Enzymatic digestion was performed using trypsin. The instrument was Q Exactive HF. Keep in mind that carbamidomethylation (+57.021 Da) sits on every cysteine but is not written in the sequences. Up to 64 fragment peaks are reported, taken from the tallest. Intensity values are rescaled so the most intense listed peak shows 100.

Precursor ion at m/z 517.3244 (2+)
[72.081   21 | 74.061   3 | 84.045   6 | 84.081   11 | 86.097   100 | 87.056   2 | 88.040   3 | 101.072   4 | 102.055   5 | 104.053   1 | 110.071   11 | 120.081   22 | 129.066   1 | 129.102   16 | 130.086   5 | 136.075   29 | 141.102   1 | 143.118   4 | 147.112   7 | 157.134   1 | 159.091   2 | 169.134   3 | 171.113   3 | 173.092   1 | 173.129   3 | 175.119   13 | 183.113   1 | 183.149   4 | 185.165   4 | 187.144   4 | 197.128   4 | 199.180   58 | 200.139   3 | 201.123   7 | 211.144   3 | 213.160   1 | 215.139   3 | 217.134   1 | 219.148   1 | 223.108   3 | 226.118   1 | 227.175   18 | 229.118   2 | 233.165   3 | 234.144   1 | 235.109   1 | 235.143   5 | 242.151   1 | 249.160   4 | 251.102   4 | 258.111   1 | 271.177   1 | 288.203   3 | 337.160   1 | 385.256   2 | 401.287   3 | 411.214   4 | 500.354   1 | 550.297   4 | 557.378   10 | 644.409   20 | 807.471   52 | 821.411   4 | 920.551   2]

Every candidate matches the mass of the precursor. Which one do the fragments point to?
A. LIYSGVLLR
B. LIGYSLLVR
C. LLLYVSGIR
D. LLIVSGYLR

Answer: A (LIYSGVLLR). Tally of matched b and y ions: 9 for A, 5 for B, 5 for C and 5 for D.

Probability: 0.99
Fragment assignments: y1 = 175.119, y2 = 288.203, y3 = 401.287, y4 = 500.354, y5 = 557.378, y6 = 644.409, y7 = 807.471, y8 = 920.551, b2 = 227.175, y2-NH3 = 271.177, a2 = 199.180, VL-CO internal = 185.165, VL internal = 213.160, YS-CO internal = 223.108, YS internal = 251.102, immonium V = 72.081, immonium L/I = 86.097, immonium Y = 136.075